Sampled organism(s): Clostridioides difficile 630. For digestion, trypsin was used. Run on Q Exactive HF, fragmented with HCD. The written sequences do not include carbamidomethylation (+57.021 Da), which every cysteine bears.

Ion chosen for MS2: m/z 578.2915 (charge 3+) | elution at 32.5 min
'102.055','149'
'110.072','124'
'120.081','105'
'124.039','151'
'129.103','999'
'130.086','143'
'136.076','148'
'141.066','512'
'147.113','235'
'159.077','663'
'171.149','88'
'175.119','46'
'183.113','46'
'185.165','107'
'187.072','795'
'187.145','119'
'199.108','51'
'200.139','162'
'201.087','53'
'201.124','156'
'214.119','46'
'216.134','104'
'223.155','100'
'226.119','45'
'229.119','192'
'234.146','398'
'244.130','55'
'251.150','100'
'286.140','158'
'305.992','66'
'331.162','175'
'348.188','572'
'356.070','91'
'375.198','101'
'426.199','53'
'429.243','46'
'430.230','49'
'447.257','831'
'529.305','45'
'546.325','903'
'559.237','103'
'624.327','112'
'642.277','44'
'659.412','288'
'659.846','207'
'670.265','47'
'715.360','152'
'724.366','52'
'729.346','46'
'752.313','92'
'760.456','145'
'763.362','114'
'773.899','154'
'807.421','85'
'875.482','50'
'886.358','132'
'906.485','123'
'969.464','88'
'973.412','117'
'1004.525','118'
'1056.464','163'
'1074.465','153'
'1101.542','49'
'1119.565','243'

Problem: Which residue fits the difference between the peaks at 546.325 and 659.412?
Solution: Gap of 113.087 observed, consistent with residue mass 113.084 for leucine or isoleucine (L/I).

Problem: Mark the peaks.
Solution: 102.055 immonium E, 129.103 y1-18, 130.086 y1-17, 147.113 y1, 159.077 a2, 187.072 b2, 200.139 AK internal, 201.087 EA internal, 201.124 EV-28 internal, 214.119 VN internal, 216.134 y2-18, 229.119 EV internal, 234.146 y2, 244.130 KD internal, 286.140 b3, 331.162 y3-17, 348.188 y3, 429.243 y4-18, 430.230 y4-17, 447.257 y4, 529.305 y5-17, 546.325 y5, 624.327 y11(2+), 659.412 y6, 659.846 y12(2+), 715.360 y13-18(2+), 724.366 y13(2+), 729.346 b7, 760.456 y7, 773.899 y14(2+), 875.482 y8, 973.412 b9, 1004.525 y9, 1074.465 b10, 1101.542 y10-18, 1119.565 y10

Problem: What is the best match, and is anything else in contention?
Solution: GEVEAKDEDTLVVNSK, 0.99